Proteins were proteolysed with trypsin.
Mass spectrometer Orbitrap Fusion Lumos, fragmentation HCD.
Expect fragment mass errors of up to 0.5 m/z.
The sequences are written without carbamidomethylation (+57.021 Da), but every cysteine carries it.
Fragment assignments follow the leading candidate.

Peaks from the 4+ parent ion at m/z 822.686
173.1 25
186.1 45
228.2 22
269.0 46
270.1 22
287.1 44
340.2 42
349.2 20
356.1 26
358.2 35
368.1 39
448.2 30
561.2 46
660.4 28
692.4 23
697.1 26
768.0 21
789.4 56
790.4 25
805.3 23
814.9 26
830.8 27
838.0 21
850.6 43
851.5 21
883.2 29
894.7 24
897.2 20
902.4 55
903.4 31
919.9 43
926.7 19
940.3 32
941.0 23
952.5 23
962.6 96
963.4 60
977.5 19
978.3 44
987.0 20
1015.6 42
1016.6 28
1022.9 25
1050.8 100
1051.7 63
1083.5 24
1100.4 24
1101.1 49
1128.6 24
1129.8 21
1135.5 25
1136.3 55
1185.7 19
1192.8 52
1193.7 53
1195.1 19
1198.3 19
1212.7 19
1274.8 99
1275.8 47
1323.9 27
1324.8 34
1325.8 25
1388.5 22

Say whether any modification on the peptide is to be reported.
Nope.

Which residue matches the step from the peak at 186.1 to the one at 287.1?
Spacing 101.0 -> threonine (T), residue mass 101.0.

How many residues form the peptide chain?
A total of 29 residues.

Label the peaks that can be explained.
186.1 (b2+); 287.1 (b3+); 368.1 (b4-H2O+); 692.4 (y5+); 805.3 (y6+); 814.9 (b16++); 830.8 (y13++); 850.6 (b17++); 883.2 (y23+++); 894.7 (y14++); 952.5 (y7+); 987.0 (y16++); 1050.8 (y18++); 1083.5 (y8+); 1100.4 (y19++); 1135.5 (y20++); 1192.8 (y21++); 1323.9 (y23++)

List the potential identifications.
GQTVQQVYNAVGALAKAVYDKMFLWMVTR
Confidence: 0.98

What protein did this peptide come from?
Myosin-1 (MYH1, P12882), residues 417 to 445.

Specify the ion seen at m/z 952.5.
The signal at m/z 952.5 corresponds to y7+, namely the last 7 residues (FLWMVTR), charge 1+.

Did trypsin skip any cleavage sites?
2 in total, after K16 and K21.